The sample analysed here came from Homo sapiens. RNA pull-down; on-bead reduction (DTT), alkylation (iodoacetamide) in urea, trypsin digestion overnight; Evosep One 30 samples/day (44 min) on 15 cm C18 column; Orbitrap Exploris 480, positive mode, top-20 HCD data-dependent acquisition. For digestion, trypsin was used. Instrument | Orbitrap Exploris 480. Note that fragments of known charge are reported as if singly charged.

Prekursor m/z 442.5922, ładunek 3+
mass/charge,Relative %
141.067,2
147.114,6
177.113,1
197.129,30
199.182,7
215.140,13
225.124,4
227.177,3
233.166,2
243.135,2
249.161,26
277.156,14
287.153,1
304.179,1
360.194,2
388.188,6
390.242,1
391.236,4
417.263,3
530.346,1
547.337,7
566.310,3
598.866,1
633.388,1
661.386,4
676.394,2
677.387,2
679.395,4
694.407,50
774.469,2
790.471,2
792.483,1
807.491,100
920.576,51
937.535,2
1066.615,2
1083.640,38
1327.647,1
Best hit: ELYLLFRPFK (prob. 0.99)
Formula: C67H100N14O14; Precursor error: +0.3 ppm; Observed mass: 1324.755 Da
Peak labels: y1 at 147.114, LL-28 internal at 199.182, a2 at 215.140, b2-18 at 225.124, LL internal at 227.177, b2 at 243.135, y2-17 at 277.156, FR internal at 304.179, b3-18 at 388.188, LYL internal at 390.242, y3 at 391.236, LFR internal at 417.263, LLFR internal at 530.346, y4 at 547.337, y9^2 at 598.866, y5 at 694.407, y6-17 at 790.471, y6 at 807.491, y7 at 920.576, y8-17 at 1066.615, y8 at 1083.640